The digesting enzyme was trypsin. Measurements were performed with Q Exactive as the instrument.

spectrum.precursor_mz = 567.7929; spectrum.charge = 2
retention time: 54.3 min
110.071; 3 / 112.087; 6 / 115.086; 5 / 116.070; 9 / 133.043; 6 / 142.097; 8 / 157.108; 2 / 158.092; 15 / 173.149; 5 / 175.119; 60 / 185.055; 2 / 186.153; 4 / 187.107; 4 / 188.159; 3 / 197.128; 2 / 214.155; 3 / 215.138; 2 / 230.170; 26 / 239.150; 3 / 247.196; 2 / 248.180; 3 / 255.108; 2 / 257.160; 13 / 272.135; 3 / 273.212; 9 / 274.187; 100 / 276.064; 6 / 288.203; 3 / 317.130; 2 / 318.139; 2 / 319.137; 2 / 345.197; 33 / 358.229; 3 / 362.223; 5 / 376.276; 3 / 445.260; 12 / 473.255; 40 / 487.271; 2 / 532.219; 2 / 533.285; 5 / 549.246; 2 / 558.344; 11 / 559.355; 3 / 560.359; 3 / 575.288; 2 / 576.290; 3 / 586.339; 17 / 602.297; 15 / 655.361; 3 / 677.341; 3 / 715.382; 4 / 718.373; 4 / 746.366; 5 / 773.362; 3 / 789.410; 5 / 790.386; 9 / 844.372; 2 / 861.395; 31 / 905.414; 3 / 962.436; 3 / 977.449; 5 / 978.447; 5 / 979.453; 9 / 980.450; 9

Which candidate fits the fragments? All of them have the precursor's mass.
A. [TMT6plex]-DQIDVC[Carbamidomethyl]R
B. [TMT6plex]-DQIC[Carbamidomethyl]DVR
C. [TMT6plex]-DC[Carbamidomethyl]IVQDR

The answer is B, [TMT6plex]-DQIC[Carbamidomethyl]DVR. Totals of matched b and y ions: 6 for A, 9 for B and 3 for C.

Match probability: 99%
Assignments:
112.087,R-NH3 immonium
133.043,C(cam) immonium
157.108,y1-H2O
158.092,y1-NH3
175.119,y1
230.170,intact tag
257.160,y2-NH3
274.187,y2
276.064,int. C[Carbamidomethyl]D
345.197,b1
445.260,a2
473.255,b2
532.219,y4-NH3
549.246,y4
558.344,a3
586.339,b3
718.373,a4
746.366,b4
773.362,y6-NH3
790.386,y6
844.372,b5-NH3
861.395,b5